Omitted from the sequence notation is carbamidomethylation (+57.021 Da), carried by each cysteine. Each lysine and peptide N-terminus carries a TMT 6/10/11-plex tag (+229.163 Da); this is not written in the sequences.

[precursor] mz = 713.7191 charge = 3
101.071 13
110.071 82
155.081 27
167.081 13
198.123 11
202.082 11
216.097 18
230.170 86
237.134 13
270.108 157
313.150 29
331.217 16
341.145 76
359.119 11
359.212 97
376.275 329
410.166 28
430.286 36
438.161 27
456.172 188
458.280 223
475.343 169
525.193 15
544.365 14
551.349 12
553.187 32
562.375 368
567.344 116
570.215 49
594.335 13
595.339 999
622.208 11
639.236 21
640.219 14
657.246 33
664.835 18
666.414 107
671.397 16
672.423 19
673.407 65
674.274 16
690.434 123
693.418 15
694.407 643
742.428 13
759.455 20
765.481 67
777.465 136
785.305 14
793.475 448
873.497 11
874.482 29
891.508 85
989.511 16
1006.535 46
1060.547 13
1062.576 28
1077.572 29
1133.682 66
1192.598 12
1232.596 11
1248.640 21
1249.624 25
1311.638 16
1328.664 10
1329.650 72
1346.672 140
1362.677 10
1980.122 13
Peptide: EVHVVPGDADNSQSVK, near certain, 99%
Modifications: only the fixed ones
Calculated mass: 2138.1373 Da
Precursor mass error: -0.9 ppm
Explained intensity: 93%
Bond coverage: 15 of 15
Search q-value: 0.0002
Measured neutral mass: 2138.135 Da
Order not fixed by the main ion series: none
Ion assignments: {"376.28": "y1", "475.34": "y2", "562.38": "y3", "690.43": "y4", "777.47": "y5", "891.51": "y6", "1006.54": "y7", "1077.57": "y8", "1192.60": "y9", "1249.62": "y10", "1346.67": "y11", "359.21": "b1", "458.28": "b2", "595.34": "b3", "694.41": "b4", "793.48": "b5", "1062.58": "b8", "1248.64": "b10", "1362.68": "b11", "544.37": "y3-H2O", "672.42": "y4-H2O", "673.41": "y4-NH3", "759.46": "y5-H2O", "873.50": "y6-H2O", "874.48": "y6-NH3", "989.51": "y7-NH3", "1060.55": "y8-NH3", "1232.60": "y10-NH3", "1328.66": "y11-H2O", "1329.65": "y11-NH3", "664.84": "y11-H2O++", "331.22": "a1", "430.29": "a2", "567.34": "a3", "666.41": "a4", "765.48": "a5", "155.08": "int. PG", "202.08": "int. NS", "216.10": "int. SQ", "237.13": "int. VH", "270.11": "int. PGD", "341.15": "int. PGDA", "359.12": "int. GDAD", "456.17": "int. PGDAD", "570.22": "int. PGDADN", "101.07": "imm(Q)", "110.07": "imm(H)", "230.17": "tag ion"}

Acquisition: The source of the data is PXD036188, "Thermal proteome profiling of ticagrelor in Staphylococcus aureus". The sample material stems from Staphylococcus aureus. The sample: tmt mix: ticagrelor doses and temperatures (2D thermal proteome profiling). The protein sample was treated with trypsin for digestion. The instrument was Q Exactive.